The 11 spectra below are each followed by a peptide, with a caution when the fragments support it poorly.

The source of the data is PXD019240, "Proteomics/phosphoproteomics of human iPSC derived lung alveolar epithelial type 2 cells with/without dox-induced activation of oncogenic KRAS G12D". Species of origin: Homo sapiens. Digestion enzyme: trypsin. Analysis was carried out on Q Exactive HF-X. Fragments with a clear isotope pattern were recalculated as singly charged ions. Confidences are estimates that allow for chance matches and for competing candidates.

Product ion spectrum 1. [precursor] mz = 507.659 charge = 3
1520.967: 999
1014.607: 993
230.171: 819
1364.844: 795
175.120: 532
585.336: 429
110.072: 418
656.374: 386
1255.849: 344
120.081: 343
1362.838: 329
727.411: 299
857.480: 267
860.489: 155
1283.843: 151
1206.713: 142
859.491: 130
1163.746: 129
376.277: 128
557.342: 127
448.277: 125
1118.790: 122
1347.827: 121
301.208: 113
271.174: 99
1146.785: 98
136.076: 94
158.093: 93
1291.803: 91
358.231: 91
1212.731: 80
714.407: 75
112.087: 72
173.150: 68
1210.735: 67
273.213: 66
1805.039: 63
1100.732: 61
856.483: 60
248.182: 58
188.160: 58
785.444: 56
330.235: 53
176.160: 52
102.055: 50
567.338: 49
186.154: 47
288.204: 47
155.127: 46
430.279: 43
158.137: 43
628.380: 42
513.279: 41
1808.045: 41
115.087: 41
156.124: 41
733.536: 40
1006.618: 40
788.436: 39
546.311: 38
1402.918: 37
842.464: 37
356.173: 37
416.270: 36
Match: [+229.1629]-QSTLEK[+229.1629]K[+229.1629]
Probability: 50%
Explained peaks:
* 102.055 = E immonium
* 230.171 = intact tag
* 330.235 = a1+
* 358.231 = b1+
* 376.277 = y1+
* 546.311 = b3+
* 733.536 = y2+
* 788.436 = b5+
* 1163.746 = y6+
* 1520.967 = parent+

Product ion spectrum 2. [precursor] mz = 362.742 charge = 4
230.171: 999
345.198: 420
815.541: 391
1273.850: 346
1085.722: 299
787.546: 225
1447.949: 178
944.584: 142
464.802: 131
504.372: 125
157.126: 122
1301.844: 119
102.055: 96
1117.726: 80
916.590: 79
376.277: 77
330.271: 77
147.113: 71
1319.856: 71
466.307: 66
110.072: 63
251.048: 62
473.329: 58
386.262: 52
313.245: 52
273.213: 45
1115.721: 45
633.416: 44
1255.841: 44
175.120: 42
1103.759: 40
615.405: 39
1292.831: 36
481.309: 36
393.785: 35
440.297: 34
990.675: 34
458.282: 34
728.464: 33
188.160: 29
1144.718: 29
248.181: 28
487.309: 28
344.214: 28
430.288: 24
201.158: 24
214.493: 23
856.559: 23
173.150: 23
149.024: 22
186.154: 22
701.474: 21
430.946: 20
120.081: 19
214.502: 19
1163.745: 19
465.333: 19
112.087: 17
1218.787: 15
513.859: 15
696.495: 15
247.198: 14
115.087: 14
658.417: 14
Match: [+229.1629]-DIK[+229.1629]GLSK[+229.1629]
Probability: 55%
Explained peaks:
* 230.171 = intact tag
* 345.198 = b1+
* 376.277 = y1+
* 430.288 = a2+
* 458.282 = b2+
* 615.405 = y4-H2O+
* 633.416 = y4+
* 787.546 = a3+
* 815.541 = b3+
* 990.675 = y5+
* 1103.759 = y6+
* 1447.949 = parent+

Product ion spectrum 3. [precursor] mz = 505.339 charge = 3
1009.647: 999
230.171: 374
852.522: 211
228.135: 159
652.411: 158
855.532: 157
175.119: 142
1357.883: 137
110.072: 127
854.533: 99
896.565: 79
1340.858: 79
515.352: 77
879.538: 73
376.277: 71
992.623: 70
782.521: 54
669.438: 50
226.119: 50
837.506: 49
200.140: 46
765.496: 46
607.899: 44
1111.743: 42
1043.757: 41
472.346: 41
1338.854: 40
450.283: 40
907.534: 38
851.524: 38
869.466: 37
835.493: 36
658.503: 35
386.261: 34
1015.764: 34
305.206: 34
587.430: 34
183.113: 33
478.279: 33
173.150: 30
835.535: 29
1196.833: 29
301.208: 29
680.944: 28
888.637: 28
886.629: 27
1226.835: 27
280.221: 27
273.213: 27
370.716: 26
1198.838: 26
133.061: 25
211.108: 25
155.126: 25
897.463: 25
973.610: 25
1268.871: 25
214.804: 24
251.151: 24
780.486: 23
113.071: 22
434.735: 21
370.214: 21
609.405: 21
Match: [+229.1629]-K[+229.1629]VK[+229.1629]PQLN
Probability: 45%
Explained peaks:
* 133.061 = y1+
* 228.135 = y2-H2O+
* 230.171 = intact tag
* 587.430 = b1+
* 658.503 = a2+
* 1015.764 = a3+
* 1043.757 = b3+
* 1268.871 = b5+

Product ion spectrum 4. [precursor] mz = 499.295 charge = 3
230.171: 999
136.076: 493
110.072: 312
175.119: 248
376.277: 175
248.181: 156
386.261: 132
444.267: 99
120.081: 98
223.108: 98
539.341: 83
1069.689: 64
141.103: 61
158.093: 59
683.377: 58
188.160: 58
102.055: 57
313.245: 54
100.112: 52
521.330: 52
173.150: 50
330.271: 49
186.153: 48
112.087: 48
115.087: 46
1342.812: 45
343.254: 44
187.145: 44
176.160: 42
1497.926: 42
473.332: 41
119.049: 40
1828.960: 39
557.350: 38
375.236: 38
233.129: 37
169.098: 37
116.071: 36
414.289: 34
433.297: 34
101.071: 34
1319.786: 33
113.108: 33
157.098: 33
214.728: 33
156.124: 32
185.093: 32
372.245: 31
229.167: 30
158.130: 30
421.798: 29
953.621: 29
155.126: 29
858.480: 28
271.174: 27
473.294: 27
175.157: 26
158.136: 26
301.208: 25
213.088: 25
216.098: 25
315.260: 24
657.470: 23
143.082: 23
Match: no peptide assigned

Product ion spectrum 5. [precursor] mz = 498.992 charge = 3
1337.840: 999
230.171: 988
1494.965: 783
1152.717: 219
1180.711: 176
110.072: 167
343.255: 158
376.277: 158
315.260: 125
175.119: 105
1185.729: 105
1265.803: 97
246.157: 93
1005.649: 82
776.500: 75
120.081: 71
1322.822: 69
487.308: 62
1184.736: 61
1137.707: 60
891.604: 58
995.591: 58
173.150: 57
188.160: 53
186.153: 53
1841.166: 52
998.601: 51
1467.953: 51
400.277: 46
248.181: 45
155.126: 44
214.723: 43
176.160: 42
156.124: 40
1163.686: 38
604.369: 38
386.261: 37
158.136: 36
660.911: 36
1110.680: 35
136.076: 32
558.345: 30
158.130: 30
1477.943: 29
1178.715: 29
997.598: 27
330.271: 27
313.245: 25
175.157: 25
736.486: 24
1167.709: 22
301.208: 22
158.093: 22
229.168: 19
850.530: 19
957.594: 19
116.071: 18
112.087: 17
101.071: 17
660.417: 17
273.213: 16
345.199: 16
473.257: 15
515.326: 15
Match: [+229.1629]-IFNGTK[+229.1629]K[+229.1629]
Probability: 70%
Explained peaks:
* 120.081 = F immonium
* 230.171 = intact tag
* 315.260 = a1+
* 343.255 = b1+
* 376.277 = y1+
* 604.369 = b3+
* 891.604 = y4+
* 1005.649 = y5+
* 1152.717 = y6+
* 1494.965 = parent+

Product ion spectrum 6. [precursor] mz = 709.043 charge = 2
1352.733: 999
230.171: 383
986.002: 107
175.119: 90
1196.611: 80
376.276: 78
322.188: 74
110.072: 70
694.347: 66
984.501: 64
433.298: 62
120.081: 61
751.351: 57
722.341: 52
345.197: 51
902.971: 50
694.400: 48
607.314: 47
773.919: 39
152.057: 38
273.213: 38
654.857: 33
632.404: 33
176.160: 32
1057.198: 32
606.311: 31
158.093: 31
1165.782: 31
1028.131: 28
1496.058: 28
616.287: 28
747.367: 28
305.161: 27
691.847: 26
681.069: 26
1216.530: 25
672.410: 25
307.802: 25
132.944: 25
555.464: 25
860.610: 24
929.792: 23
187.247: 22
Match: no reliable match

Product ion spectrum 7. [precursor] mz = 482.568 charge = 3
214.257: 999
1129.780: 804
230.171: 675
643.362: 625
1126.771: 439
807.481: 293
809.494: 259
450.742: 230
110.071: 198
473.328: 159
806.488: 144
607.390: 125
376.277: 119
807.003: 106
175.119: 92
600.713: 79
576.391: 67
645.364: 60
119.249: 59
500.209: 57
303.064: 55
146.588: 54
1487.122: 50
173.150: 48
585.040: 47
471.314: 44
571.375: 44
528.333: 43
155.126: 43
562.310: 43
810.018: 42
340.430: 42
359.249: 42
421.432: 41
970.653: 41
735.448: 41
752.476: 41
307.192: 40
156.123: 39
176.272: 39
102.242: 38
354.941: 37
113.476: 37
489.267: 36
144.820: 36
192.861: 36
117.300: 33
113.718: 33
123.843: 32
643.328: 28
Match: none found

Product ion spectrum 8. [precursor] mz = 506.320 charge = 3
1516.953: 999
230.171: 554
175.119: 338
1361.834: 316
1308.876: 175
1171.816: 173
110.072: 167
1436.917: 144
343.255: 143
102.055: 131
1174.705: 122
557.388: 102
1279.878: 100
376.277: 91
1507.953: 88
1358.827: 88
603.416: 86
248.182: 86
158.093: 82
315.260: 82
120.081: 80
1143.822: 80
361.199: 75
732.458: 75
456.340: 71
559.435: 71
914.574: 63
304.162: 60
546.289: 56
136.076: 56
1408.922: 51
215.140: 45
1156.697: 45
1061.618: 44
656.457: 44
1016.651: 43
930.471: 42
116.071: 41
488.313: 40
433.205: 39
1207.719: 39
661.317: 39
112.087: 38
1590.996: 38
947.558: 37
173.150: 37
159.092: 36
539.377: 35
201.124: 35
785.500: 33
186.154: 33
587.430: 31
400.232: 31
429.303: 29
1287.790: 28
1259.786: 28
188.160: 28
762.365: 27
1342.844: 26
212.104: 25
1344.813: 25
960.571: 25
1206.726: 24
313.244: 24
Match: [+229.1629]-IITVEEAK[+229.1629]R
Probability: 98%
Elemental formula: C62[13C]8H123N15[15N]2O19
Intensity explained: 52%
Bonds covered: 7 of 8
Order taken from the database: A7-K8
Explained peaks:
* 102.055 = E immonium
* 112.087 = R-NH3 immonium
* 158.093 = y1-NH3+
* 175.119 = y1+
* 230.171 = intact tag
* 315.260 = a1+
* 343.255 = b1+
* 456.340 = b2+
* 539.377 = b3-H2O+
* 557.388 = b3+
* 603.416 = y3+
* 656.457 = b4+
* 732.458 = y4+
* 785.500 = b5+
* 960.571 = y6+
* 1061.618 = y7+
* 1156.697 = y8-H2O+
* 1174.705 = y8+
* 1342.844 = b8+
* 1516.953 = parent+

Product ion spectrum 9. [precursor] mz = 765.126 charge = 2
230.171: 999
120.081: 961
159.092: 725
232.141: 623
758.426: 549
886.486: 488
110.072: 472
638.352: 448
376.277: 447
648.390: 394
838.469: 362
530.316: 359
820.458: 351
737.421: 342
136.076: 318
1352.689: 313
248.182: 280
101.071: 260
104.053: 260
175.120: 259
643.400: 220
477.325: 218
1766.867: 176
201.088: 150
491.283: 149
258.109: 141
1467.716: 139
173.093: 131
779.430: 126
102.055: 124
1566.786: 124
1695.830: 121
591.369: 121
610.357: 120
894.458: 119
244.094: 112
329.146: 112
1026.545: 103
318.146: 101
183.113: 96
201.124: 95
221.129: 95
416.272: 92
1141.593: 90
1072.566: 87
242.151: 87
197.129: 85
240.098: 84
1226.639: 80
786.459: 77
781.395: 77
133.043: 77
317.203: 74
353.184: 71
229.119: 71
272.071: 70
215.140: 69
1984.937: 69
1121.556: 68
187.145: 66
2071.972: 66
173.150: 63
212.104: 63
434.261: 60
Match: no peptide assigned

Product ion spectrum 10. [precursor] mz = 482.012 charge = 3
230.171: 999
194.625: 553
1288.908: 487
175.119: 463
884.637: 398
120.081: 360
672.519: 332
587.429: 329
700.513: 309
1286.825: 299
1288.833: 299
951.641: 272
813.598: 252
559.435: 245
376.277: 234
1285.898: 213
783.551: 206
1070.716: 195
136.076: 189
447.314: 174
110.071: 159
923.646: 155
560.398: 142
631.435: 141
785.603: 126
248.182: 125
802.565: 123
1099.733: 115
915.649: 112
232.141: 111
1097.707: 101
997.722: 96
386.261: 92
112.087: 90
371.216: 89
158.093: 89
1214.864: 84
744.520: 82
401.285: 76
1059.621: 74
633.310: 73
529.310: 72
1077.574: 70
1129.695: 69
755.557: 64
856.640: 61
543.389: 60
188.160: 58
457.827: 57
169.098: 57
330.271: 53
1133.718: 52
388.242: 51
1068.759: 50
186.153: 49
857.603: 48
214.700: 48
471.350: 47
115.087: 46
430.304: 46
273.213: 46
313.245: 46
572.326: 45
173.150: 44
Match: [+229.1629]-K[+229.1629]ILALAK[+229.1629]
Probability: 90%
Elemental formula: C60[13C]12H129N12[15N]3O14
Intensity explained: 39%
Bonds covered: 6 of 6
Order taken from the database: none
Explained peaks:
* 230.171 = intact tag
* 376.277 = y1+
* 447.314 = y2+
* 559.435 = a1+
* 560.398 = y3+
* 587.429 = b1+
* 631.435 = y4+
* 672.519 = a2+
* 700.513 = b2+
* 744.520 = y5+
* 785.603 = a3+
* 813.598 = b3+
* 856.640 = a4+
* 857.603 = y6+
* 884.637 = b4+
* 997.722 = b5+
* 1068.759 = b6+

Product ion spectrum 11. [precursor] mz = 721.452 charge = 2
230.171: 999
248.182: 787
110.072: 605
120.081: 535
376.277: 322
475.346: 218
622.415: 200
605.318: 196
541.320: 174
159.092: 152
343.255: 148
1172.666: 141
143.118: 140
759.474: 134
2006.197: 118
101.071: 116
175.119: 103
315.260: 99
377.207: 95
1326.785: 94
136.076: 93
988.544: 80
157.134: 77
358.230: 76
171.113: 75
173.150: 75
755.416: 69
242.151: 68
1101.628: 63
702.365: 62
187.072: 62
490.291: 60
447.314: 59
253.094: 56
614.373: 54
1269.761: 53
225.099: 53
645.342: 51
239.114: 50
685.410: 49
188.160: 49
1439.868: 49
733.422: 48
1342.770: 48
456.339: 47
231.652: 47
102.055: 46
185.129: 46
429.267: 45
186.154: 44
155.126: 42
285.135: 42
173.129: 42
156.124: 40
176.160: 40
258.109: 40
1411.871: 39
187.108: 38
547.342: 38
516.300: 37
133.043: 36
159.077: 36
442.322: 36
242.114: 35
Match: unassigned